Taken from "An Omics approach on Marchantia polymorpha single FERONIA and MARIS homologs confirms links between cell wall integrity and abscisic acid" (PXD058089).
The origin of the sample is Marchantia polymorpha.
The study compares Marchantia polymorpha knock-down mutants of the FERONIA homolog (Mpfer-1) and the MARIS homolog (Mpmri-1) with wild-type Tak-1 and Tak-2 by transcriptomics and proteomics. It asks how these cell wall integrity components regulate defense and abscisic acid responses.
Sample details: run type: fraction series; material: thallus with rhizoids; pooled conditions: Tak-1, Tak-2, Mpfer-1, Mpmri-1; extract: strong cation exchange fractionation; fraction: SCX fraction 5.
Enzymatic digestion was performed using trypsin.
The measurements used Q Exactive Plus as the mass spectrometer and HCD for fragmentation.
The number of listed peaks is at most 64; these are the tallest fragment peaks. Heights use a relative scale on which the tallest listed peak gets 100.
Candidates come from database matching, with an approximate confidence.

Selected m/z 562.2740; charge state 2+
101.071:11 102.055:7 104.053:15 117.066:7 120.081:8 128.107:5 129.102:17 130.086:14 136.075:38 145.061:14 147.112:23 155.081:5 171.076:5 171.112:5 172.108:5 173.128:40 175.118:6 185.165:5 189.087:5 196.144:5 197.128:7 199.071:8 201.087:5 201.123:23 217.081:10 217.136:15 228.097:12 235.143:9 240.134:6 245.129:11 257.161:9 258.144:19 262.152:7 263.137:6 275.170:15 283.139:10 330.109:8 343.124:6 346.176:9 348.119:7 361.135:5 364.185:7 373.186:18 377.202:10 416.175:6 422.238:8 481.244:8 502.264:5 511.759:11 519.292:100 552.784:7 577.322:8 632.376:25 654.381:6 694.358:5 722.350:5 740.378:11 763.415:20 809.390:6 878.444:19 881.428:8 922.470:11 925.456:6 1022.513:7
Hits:
1) GSTDMLPFQK 99%
Modifications: none; Theoretical neutral mass: 1122.5379 Da; Matched intensity: 57%; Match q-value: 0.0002; Residues whose order the peaks leave open: G1-S2
Explained peaks:
y(1)+ +K: 147.112
y(2)+ +Q: 275.170
y(3)+ +F: 422.238
y(4)+ +P: 519.292
y(5)+ +L: 632.376
y(6)+ +M: 763.415
y(7)+ +D: 878.444
b(2)+ +GS: 145.061
b(4)+ +TD: 361.135
y(1)-H2O+: 129.102
y(1)-NH3+: 130.086
y(2)-H2O+: 257.161
y(2)-NH3+: 258.144
y(4)-NH3+: 502.264
y(8)-H2O++: 481.244
b(3)-H2O+: 228.097
b(4)-H2O+: 343.124
a(2)+: 117.066
ST-H2O internal: 171.076
ST internal: 189.087
TD-H2O internal: 199.071
TD internal: 217.081
PF internal: 245.129
TDM-H2O internal: 330.109
TDM internal: 348.119
PFQ internal: 373.186
imm(Q): 101.071
imm(M): 104.053
imm(F): 120.081